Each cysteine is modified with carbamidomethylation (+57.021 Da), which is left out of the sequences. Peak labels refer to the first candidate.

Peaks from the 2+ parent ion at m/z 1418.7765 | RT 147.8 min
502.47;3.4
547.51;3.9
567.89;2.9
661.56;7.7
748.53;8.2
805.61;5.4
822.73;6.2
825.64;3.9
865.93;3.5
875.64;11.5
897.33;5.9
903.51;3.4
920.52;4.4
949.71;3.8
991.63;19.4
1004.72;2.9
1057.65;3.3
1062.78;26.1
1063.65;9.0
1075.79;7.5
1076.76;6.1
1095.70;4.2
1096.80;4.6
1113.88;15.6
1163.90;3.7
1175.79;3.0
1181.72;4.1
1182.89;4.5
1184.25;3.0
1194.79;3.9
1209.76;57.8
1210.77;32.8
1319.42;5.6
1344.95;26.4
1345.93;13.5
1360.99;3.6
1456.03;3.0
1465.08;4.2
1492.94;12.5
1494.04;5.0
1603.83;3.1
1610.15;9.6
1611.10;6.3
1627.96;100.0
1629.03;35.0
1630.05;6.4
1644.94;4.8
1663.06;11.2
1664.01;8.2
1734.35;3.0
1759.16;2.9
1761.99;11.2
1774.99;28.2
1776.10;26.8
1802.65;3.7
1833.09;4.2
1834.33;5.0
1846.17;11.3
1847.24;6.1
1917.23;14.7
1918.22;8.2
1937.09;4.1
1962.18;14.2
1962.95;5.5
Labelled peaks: y5 (547.51) | y6 (661.56) | y8 (875.64) | y9 (1004.72) | y10 (1075.79) | y13 (1344.95) | y16 (1627.96) | y17 (1774.99) | y18 (1846.17) | y19 (1917.23) | y22++ (1113.88) | b7 (748.53) | b8 (805.61) | b9 (920.52) | b10 (991.63) | b11 (1062.78) | b12 (1209.76) | b15 (1492.94) | b17 (1663.06) | b18 (1761.99) | b19 (1833.09) | b20 (1962.18) | y10-H2O (1057.65) | y14-H2O (1456.03) | b17-H2O (1644.94) | a12 (1181.72) | b11 isotope (1063.65) | y10 isotope (1076.76) | b12 isotope (1210.77) | y13 isotope (1345.93) | b15 isotope (1494.04) | y16 isotope (1629.03) | b17 isotope (1664.01) | y17 isotope (1776.10) | y18 isotope (1847.24) | y19 isotope (1918.22)
Matches:
1) SLAILIHGDAAFPGEGIVAETLNLSSLK, 0.99
PTMs: none; Theoretical neutral mass: 2835.5382 Da; Matched intensity: 82%; Cleavages seen: 14 of 27; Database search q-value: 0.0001; Species: Bacillus subtilis; Precursor neutral mass: 2835.538 Da; Residues whose order the peaks leave open: S1-I6, P13-E15, G16-I17, T21-L22, L24-K28

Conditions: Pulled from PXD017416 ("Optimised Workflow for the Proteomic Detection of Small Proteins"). The origin of the sample is Bacillus subtilis subsp. subtilis str. 168. Experimental condition: strain: 168 trp+; material: cells; extract: trypsin digest; method: LTQ Orbitrap Elite, CID. Peptides were generated by digestion with trypsin. For these spectra the fragmentation method was CID. Fragment masses are of low resolution, good to about 0.5 m/z.